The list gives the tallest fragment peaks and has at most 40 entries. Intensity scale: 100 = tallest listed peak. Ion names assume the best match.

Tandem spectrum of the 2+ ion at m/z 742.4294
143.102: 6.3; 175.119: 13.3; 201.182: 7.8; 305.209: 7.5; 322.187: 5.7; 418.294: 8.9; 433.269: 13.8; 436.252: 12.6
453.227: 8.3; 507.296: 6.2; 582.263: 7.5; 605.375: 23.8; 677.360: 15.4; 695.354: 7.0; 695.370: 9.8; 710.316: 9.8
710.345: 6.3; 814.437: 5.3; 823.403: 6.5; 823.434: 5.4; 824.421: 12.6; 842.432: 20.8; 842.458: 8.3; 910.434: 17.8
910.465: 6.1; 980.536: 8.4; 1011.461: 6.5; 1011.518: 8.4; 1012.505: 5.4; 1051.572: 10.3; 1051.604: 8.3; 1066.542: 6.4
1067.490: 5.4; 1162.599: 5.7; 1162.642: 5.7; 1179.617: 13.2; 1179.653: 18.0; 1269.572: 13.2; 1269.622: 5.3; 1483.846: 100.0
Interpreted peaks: 175.119 (y1) | 305.209 (whole tag) | 322.187 (y2) | 433.269 (b1) | 605.375 (y5) | 1051.604 (y9) | 1483.846 (precursor)
Sequence: (+304.21)-QALFDLAVFR 90%
Modifications: an iTRAQ 8-plex tag on the N-terminus
Chemical formula: C63[13C]7H110N17[15N]O17
Theoretical neutral mass: 1482.8502 Da
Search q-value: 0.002
Protein: Serine protease (Ahy_B05g079241, A0A444Z9A2)
Neutral mass: 1482.844 Da

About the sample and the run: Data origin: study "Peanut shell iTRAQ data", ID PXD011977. This one is from Arachis hypogaea. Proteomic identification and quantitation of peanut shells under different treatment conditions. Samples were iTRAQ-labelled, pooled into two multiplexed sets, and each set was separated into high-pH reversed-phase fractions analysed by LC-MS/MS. Experimental condition: run type: fraction series; material: shell; extract: high-pH reversed-phase peptide fraction; itraq channels: mixed treatment conditions. The protease used was trypsin. Note that the instrument was TripleTOF 5600.